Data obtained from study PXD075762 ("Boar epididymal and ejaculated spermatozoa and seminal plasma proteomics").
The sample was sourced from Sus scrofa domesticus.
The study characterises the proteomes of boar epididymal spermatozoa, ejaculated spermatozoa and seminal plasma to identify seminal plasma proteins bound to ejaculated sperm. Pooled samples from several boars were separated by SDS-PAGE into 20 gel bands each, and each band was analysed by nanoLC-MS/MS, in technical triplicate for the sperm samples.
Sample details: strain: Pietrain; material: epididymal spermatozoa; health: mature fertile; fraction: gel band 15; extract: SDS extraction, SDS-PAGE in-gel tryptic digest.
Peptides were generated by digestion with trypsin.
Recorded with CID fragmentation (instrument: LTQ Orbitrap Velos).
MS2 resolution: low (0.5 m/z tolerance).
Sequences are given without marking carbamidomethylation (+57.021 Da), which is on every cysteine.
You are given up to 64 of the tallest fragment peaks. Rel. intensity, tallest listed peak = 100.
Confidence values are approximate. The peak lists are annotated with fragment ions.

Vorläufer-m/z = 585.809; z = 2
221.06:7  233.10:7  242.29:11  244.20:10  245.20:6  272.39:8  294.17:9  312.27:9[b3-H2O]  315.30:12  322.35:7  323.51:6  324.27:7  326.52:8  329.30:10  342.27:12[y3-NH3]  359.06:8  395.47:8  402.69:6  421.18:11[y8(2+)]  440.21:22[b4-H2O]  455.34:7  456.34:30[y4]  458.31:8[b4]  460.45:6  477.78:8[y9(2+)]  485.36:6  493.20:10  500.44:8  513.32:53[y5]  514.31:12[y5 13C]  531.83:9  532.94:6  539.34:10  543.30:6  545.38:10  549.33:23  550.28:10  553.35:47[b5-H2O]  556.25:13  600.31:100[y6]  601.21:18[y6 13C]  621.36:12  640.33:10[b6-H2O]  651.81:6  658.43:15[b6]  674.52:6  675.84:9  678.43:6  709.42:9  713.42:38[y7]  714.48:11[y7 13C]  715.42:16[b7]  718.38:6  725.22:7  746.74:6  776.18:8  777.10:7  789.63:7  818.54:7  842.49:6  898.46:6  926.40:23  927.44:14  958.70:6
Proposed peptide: ESLQISGPSPR
Est. probability: 0.99
Calculated monoisotopic mass: 1169.6041 Da; Matched intensity: 51%; Measured neutral mass: 1169.603 Da